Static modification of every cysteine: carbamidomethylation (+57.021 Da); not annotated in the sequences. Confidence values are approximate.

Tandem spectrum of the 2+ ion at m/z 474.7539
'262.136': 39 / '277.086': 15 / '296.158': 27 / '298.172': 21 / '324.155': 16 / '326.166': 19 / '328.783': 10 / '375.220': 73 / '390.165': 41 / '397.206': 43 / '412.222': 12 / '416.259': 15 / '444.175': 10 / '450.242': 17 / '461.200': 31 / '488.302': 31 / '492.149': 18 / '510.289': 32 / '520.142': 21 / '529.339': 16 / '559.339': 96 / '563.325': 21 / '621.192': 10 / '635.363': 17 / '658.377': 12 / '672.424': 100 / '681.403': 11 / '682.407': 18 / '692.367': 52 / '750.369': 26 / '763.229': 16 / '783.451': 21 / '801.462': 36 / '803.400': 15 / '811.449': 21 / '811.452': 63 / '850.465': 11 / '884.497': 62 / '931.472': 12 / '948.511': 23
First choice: M(ox)ELAILDK - very high
PTMs: oxidation on M1
Formula: C41H73N9O14S
Intensity explained: 50%
Bond coverage: 6 of 7
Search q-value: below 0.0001
Protein's organism: Bos taurus
Interpreted peaks: y2 +DK = 262.136, y3 +L = 375.220, y4 +I = 488.302, y5 +A = 559.339, y6 +L = 672.424, y7 +E = 801.462, b2 +M(ox)E = 277.086, b3 +L = 390.165, b4 +A = 461.200, y7-H2O = 783.451, b3-CH4SO = 326.166, b4-CH4SO = 397.206, b5-CH4SO = 510.289

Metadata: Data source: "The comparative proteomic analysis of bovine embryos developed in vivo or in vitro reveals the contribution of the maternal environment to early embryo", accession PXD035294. This sample is of Bos taurus origin. Recorded for this sample: material: pool of 4 embryos; time: 4-6 cell stage. Enzyme: trypsin. The peptides were measured on timsTOF.